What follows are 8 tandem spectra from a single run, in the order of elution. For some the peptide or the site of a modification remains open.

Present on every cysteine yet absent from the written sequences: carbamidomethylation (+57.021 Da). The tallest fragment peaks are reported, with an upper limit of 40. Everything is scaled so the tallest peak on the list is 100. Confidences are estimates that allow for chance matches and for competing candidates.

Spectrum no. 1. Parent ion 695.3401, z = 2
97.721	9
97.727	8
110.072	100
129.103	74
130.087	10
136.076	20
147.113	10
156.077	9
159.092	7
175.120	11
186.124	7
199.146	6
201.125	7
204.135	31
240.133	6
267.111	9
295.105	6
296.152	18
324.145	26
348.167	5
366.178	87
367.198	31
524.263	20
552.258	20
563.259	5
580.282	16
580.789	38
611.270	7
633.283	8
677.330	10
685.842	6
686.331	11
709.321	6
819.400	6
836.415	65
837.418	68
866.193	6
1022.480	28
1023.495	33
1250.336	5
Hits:
* VEHWPKEDYGK selected as M+2 (confidence 99%)
Neutral mass: 1388.666 Da (M+2 peak)
Order taken from the database: V1-E2, P5-K6, E7-D8
Annotation: 110.072 -> immonium H; 129.103 -> y1-H2O; 130.087 -> y1-NH3; 136.076 -> immonium Y; 147.113 -> y1; 159.092 -> immonium W; 186.124 -> y2-H2O; 201.125 -> a2; 204.135 -> y2; 267.111 -> EH internal; 296.152 -> HW-CO internal; 324.145 -> HW internal; 348.167 -> b3-H2O; 366.178 -> b3; 367.198 -> y3; 524.263 -> a4; 552.258 -> b4; 580.282 -> y9++; 611.270 -> y5; 836.415 -> y7; 837.418 -> y7 iso1

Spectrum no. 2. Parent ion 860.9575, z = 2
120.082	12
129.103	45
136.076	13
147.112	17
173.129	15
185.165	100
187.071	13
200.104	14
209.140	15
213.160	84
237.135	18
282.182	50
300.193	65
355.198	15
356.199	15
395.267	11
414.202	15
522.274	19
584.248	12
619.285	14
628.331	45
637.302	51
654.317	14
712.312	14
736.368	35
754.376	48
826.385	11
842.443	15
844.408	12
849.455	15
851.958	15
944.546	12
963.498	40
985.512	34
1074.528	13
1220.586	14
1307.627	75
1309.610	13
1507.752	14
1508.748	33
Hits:
* LVSLSEQNLVDCSKK selected as M+1 (confidence 99%)
Neutral mass: 1719.900 Da (M+1 peak)
Order taken from the database: L1-V2, E6-Q7, C12-K14
Annotation: 129.103 -> y1-H2O; 147.112 -> y1; 185.165 -> a2; 213.160 -> b2; 282.182 -> b3-H2O; 300.193 -> b3; 395.267 -> b4-H2O; 522.274 -> y4; 619.285 -> y5-H2O; 637.302 -> y5; 654.317 -> y11++; 736.368 -> y6; 754.376 -> y13++; 849.455 -> y7; 963.498 -> y8; 1074.528 -> y9-NH3; 1220.586 -> y10; 1307.627 -> y11; 1507.752 -> y13; 1508.748 -> y13 iso1

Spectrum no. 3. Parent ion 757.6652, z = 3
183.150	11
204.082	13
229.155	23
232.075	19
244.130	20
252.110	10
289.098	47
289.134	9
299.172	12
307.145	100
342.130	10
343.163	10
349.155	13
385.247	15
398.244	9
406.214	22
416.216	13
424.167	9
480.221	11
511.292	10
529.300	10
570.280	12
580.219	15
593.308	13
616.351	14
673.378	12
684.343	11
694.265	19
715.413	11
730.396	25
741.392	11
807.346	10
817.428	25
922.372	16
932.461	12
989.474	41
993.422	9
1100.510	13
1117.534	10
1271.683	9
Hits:
* CAGYGAGGIDACQGDSGGPLVCK selected as M+1 (confidence 99%)
Neutral mass: 2269.974 Da (M+1 peak)
Order taken from the database: C1-A2, Y4-A6, P19-L20, C22-K23
Annotation: 204.082 -> a2; 232.075 -> b2; 289.098 -> b3; 289.134 -> y2-H2O; 299.172 -> AGGI internal; 307.145 -> y2; 343.163 -> GGID internal; 349.155 -> AGYG internal; 406.214 -> y3; 580.219 -> b6; 616.351 -> y5; 673.378 -> y6; 694.265 -> b8; 730.396 -> y7; 807.346 -> b9; 817.428 -> y8; 922.372 -> b10; 932.461 -> y9; 989.474 -> y10; 993.422 -> b11; 1100.510 -> y11-NH3; 1117.534 -> y11

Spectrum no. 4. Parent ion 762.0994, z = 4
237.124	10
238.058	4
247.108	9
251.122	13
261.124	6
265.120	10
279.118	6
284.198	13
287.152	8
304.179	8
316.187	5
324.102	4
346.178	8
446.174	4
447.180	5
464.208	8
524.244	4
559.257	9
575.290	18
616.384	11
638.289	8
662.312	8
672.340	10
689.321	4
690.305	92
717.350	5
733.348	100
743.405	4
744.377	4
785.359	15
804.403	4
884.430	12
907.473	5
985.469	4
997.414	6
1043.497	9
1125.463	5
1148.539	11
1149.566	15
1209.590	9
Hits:
* MFISDHEGHDNGTQEVEEEGWPPFKK selected as M+2 (confidence 30%)
* MFISDHEGHDN[+0.9840]GTQEVEEEGWPPFKK selected as M+1 (confidence 15%)
* something unlisted (confidence 55%)
Neutral mass: 3044.368 Da (M+2 peak)
Annotation for the first candidate: 251.122 -> a2; 279.118 -> b2; 616.384 -> y5

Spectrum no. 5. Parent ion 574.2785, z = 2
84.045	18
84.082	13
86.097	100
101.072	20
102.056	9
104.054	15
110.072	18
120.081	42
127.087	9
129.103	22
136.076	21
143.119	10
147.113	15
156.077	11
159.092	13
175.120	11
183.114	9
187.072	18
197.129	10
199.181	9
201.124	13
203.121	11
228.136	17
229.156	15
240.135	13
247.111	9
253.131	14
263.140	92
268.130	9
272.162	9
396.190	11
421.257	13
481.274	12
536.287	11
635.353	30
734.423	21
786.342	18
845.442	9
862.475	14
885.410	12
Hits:
* GIAHDEYVPF (confidence 30%)
* something unlisted (confidence 70%)
Neutral mass: 1146.542 Da
Annotation: 84.045 -> immonium E-H2O; 86.097 -> immonium L/I; 102.056 -> immonium E; 110.072 -> immonium H; 120.081 -> immonium F; 136.076 -> immonium Y; 143.119 -> a2; 197.129 -> VP internal; 263.140 -> y2; 786.342 -> b7; 885.410 -> b8

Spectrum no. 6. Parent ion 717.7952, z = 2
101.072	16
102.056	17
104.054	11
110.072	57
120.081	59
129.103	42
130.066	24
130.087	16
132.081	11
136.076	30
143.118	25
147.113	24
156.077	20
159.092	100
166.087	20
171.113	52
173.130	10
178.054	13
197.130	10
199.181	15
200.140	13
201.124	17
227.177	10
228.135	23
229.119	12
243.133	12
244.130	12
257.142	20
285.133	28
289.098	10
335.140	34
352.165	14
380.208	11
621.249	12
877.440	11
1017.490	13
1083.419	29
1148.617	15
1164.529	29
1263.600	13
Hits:
* LGEDNEHCQWF (confidence 50%)
* something unlisted (confidence 50%)
Neutral mass: 1433.576 Da
Annotation: 101.072 -> immonium Q; 102.056 -> immonium E; 110.072 -> immonium H; 120.081 -> immonium F; 143.118 -> a2; 159.092 -> immonium W; 166.087 -> y1; 171.113 -> b2; 352.165 -> y2; 1083.419 -> b9

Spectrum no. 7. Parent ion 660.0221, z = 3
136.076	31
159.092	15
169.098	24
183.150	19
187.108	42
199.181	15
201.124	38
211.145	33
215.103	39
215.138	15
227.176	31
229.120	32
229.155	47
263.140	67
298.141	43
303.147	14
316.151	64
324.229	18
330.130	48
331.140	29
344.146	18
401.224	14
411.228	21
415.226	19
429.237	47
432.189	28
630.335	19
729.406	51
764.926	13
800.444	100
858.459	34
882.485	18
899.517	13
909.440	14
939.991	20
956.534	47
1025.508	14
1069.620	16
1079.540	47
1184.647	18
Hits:
* VDDILTHDLGVAVRPNPF (confidence 99%)
Neutral mass: 1977.044 Da
Order taken from the database: I4-H7, R14-N16, P17-F18
Annotation: 187.108 -> a2; 199.181 -> IL-CO internal; 201.124 -> DI-CO internal; 215.103 -> b2; 215.138 -> LT internal; 227.176 -> IL internal; 229.120 -> DI internal; 263.140 -> y2; 330.130 -> b3; 344.146 -> DDI internal; 630.335 -> y5; 729.406 -> y6; 800.444 -> y7; 858.459 -> b16++; 882.485 -> y16++; 899.517 -> y8; 909.440 -> b8; 939.991 -> y17++; 956.534 -> y9; 1069.620 -> y10; 1079.540 -> b10; 1184.647 -> y11

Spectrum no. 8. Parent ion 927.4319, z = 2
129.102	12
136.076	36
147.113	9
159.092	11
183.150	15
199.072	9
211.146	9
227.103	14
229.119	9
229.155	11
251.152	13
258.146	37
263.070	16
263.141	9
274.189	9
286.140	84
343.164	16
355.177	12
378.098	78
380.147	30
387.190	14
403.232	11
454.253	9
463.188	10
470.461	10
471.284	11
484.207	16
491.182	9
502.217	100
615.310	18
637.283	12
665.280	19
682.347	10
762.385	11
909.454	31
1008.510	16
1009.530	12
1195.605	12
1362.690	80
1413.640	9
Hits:
* M[+15.9949]DDLPAWVFFPDVER selected as M+1 (confidence 90%)
Neutral mass: 1852.849 Da (M+1 peak)
Order taken from the database: M1-D2, P5-W7, P11-D12, V13-R15
Annotation: 159.092 -> immonium W; 199.072 -> b2-CH4SO; 263.070 -> b2; 355.177 -> PAW internal; 378.098 -> b3; 403.232 -> y3; 463.188 -> a4; 491.182 -> b4; 615.310 -> y5; 762.385 -> y6; 909.454 -> y7; 1008.510 -> y8; 1362.690 -> y11

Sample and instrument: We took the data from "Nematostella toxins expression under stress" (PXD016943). Sample: Nematostella vectensis. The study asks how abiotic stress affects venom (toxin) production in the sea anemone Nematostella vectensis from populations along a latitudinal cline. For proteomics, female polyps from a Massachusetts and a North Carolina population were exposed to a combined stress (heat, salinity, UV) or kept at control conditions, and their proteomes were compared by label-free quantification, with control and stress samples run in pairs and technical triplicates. Sample conditions: material: whole polyps (3 females pooled); strain: North Carolina population; treatment: control (20 °C, normal conditions). Peptides were produced with trypsin as the protease. Mass spectrometer Q Exactive, fragmentation HCD.